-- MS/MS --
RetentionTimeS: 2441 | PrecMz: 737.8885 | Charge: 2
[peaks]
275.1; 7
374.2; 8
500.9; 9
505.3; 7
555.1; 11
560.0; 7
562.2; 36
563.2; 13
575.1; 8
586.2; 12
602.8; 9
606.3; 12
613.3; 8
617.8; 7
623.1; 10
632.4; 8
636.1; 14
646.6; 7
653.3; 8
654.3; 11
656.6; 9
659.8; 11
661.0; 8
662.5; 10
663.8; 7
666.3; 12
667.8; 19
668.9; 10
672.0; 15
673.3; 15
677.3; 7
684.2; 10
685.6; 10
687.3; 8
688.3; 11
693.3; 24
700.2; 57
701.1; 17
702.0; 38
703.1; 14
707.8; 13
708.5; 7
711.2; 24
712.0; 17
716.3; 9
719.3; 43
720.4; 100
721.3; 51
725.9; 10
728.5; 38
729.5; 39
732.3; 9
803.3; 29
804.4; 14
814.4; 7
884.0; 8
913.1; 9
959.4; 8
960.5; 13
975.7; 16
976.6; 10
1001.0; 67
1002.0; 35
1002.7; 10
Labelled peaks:
  728.5 prec-H2O^2
  562.2 y6
  803.3 y9
  804.4 y9 M+1
  563.2 y6 M+1
  654.3 b9-H2O
  555.1 b8-H2O
  732.3 y8
  374.2 y4
  959.4 y11
  505.3 y5
  814.4 b11
  275.1 y3
Match: LGGSGGSGVAAVGMVAGK
Confidence: 99%
Mods: none
Chemical formula: C61H107N19O21S
Intensity explained: 18%
Backbone bonds with an ion: 8 of 17
Precursor neutral mass: 1473.762 Da
Order not fixed by the main ion series: L1-S7, G8-V9, A16-K18

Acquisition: Digestion was done with trypsin. The method of fragmentation was CID. Fragment masses are of low resolution, good to about 0.5 m/z.